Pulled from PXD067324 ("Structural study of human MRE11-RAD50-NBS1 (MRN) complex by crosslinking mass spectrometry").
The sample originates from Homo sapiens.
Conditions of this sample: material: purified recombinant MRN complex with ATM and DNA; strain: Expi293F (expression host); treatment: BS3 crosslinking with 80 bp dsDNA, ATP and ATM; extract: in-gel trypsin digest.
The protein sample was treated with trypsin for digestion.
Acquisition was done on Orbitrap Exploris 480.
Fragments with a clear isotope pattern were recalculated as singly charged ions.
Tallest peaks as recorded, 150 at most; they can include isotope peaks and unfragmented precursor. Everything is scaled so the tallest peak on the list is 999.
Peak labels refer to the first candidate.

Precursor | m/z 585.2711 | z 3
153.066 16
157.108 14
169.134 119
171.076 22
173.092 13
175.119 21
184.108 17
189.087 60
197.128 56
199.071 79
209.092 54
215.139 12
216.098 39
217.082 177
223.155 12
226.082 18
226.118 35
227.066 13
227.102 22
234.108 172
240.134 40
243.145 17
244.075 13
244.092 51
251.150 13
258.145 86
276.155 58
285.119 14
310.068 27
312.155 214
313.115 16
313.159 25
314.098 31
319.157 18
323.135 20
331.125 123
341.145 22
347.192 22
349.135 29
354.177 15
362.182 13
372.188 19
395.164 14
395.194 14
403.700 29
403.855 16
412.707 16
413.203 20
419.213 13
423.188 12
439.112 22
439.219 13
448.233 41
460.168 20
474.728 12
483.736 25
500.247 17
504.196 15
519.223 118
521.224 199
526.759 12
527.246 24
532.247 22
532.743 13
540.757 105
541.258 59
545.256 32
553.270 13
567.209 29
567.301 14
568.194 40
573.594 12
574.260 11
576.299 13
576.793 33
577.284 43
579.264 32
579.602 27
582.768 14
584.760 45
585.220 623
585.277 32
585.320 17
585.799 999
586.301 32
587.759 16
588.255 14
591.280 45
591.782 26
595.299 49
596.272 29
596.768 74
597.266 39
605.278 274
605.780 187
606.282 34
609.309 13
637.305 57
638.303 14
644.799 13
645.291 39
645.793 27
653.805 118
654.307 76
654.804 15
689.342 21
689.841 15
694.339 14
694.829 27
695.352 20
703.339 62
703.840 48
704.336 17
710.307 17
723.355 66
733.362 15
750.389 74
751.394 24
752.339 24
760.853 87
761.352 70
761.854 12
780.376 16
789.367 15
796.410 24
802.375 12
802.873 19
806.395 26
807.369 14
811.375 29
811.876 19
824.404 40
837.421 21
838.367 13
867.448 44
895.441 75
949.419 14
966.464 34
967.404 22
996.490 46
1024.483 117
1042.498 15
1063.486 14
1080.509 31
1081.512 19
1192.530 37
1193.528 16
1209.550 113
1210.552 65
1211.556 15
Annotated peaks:
y2+ +TN	234.108
y3+ +D	349.135
y5+ +PV	545.256
b2+ +NK	243.145
b3+ +E	372.188
b4+ +Q	500.247
b5+ +H	637.305
b5++	319.157
b6+ +L	750.389
b7+ +S	837.421
b7++	419.213
b8+ +E	966.464
b8++	483.736
b9+ +N	1080.509
b9++	540.757
b10+ +E	1209.550
b10++	605.278
b11++ +P	653.805
b12++ +V	703.339
b13++ +D	760.853
b14++ +T	811.375
y2-H2O+	216.098
y2-NH3+	217.082
y3-H2O+	331.125
y5-H2O+	527.246
b2-NH3+	226.118
b3-H2O+	354.177
b6-NH3+	733.362
b8-H2O++	474.728
b9-NH3+	1063.486
b9-NH3++	532.247
b10-NH3+	1192.530
b10-H2O++	596.272
b10-NH3++	596.768
b11-H2O++	644.799
b11-NH3++	645.291
b12-H2O++	694.339
b12-NH3++	694.829
b13-NH3++	752.339
b14-H2O++	802.375
a5+	609.309
parent-H2O+++	579.264
int(PV-CO)	169.134
int(PV)	197.128
int(EP-H2O)	209.092
int(HL-CO)	223.155
int(EN-H2O)	226.082
int(EP)	227.102
int(KE-H2O)	240.134
int(EN)	244.092
int(HL)	251.150
int(KE)	258.145
int(PVD)	312.155
int(NEP-H2O)	323.135
int(NEP)	341.145
int(PVDT)	413.203
int(SENE)	460.168
int(PVD) isotope	313.159
b9++ isotope	541.258
parent-H2O+++ isotope	579.602
b10-NH3++ isotope	597.266
b10++ isotope	605.780
b10++ 2nd isotope	606.282
b5+ isotope	638.303
b11-NH3++ isotope	645.793
b11++ isotope	654.307
b11++ 2nd isotope	654.804
b12++ isotope	703.840
b12++ 2nd isotope	704.336
b6+ isotope	751.394
b13++ isotope	761.352
b13++ 2nd isotope	761.854
b14-H2O++ isotope	802.873
b14++ isotope	811.876
b9+ isotope	1081.512
b10-NH3+ isotope	1193.528
b10+ isotope	1210.552
b10+ 2nd isotope	1211.556
Proposed peptides:
* NKEQHLSENEPVDTN: very high, 99%
Mods: none
Formula: C71H112N22O30
Theoretical neutral mass: 1752.7915 Da
Mass error: +0.0 ppm
Matched intensity: 50%
Protein's organism: Homo sapiens
Neutral mass: 1752.791 Da
Specificity: one end was not made by the enzyme
Residues whose order the peaks leave open: N1-K2